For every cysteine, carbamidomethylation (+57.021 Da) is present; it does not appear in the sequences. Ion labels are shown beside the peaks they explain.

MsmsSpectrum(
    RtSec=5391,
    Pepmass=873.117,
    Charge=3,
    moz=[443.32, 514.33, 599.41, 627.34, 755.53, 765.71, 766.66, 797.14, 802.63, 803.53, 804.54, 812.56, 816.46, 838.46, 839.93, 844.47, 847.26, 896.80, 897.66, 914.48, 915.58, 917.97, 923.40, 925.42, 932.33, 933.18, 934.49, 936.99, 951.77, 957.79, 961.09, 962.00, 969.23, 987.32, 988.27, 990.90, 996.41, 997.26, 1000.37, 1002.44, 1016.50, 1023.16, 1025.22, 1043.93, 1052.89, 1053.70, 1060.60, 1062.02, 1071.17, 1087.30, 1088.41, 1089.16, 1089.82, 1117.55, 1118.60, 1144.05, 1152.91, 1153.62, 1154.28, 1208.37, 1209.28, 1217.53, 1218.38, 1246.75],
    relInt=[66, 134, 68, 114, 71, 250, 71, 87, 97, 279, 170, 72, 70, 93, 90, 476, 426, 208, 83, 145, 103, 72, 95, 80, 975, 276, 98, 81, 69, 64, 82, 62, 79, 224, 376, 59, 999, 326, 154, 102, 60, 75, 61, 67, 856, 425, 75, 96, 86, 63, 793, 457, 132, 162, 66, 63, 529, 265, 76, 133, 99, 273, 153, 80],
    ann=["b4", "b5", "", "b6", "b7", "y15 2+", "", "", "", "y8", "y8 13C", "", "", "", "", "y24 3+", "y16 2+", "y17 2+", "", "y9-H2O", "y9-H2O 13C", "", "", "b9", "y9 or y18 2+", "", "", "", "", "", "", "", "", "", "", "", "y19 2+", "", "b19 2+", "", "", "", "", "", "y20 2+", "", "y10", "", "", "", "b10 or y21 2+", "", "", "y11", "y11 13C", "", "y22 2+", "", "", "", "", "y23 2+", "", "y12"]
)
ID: SPEEALQAVYGLIEGKEPSNVGTTK
Estimated probability: 99%
Mods: none | Molecular formula: C114H185N29O41 | Calculated mass: 2616.3283 Da | Share of listed intensity explained: 59% | Cleavages seen: 15 of 24 | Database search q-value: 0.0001 | Protein match: Tubulin polymerization promoting protein family member 2 (TPPP2, A0A8V0YA00) | Precursor neutral mass: 2616.329 Da

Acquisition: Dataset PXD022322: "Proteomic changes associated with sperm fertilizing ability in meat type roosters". Sample origin: Gallus gallus. Sample conditions: material: spermatozoa. Protease: trypsin. MS instrument: LTQ Orbitrap Velos. Fragment tolerance: 0.5 m/z.